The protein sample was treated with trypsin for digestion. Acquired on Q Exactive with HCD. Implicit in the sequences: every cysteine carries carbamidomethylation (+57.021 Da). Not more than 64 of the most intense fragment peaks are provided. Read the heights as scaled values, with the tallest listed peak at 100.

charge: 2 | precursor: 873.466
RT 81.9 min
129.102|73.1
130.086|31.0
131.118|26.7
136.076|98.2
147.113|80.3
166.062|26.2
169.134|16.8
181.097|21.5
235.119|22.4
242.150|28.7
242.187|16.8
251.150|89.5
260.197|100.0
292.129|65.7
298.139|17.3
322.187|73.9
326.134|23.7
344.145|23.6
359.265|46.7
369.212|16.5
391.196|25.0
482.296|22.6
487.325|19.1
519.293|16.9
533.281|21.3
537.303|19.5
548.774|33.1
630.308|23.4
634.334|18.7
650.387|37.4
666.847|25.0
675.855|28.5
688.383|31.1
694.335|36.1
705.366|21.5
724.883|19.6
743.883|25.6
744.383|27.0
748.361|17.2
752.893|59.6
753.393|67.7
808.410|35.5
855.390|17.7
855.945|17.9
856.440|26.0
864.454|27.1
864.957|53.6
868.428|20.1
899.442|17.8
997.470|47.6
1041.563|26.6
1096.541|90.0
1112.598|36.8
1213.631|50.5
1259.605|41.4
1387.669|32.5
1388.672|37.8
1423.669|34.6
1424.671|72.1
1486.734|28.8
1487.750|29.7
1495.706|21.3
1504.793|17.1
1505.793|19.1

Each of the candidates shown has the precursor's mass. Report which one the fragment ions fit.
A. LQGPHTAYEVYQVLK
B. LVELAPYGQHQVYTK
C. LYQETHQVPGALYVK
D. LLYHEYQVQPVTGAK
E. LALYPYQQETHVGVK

Answer: A
For the b and y ions, the match counts are 23 for A, 1 for B, 4 for C, 1 for D and 1 for E.

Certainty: high, 99%
Fragment matches: 129.10 -> y1-H2O | 130.09 -> y1-NH3 | 136.08 -> imm. Y | 147.11 -> y1 | 235.12 -> PH internal | 242.15 -> b2 | 242.19 -> y2-H2O | 260.20 -> y2 | 292.13 -> YQ internal | 359.27 -> y3 | 391.20 -> VYQ internal | 487.33 -> y4 | 533.28 -> b5 | 548.77 -> b10++ | 630.31 -> b11++ | 634.33 -> b6 | 650.39 -> y5 | 666.85 -> y11-H2O++ | 675.86 -> y11++ | 694.34 -> b12++ | 705.37 -> b7 | 744.38 -> y13-NH3++ | 752.89 -> y13++ | 753.39 -> y13++ 13C | 808.41 -> y14-NH3++ | 864.45 -> parent-H2O++ | 864.96 -> parent-NH3++ | 868.43 -> b8 | 997.47 -> b9 | 1041.56 -> y8 | 1096.54 -> b10 | 1112.60 -> y9 | 1259.61 -> b11 | 1387.67 -> b12 | 1388.67 -> b12 13C | 1486.73 -> b13 | 1487.75 -> y13-NH3 | 1504.79 -> y13 | 1505.79 -> y13 13C